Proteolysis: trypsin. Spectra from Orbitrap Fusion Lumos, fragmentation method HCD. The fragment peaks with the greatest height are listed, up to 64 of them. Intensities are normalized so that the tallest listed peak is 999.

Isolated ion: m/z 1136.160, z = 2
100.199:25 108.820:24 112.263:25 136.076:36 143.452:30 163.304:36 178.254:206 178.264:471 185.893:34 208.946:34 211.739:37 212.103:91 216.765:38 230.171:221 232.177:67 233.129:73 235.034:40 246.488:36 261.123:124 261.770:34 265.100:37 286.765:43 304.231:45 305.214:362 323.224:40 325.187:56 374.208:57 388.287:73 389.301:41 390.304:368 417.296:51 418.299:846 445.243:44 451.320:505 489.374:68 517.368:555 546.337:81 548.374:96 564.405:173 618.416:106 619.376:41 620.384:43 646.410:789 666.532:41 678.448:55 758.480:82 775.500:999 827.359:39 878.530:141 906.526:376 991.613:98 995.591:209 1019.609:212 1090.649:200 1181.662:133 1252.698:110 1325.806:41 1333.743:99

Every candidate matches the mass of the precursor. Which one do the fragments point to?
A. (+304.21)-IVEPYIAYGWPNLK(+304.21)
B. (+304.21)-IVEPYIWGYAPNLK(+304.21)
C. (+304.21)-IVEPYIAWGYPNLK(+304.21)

(C)
Counting the matched b and y ions gives 12 for A, 10 for B and 14 for C.

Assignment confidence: secure
Fragment ions:
136.076	immonium Y
212.103	internal PN
233.129	internal PY-CO
261.123	internal PY
305.214	tag ion
325.187	internal PNL
374.208	internal PYI
390.304	a1+
418.299	b1+
445.243	internal PYIA
451.320	y1+
489.374	a2+
517.368	b2+
564.405	y2+
618.416	a3+
646.410	b3+
678.448	y3+
758.480	y4-NH3+
775.500	y4+
878.530	a5+
906.526	b5+
991.613	a6+
995.591	y6+
1019.609	b6+
1090.649	b7+
1181.662	y7+
1252.698	y8+
1333.743	b9+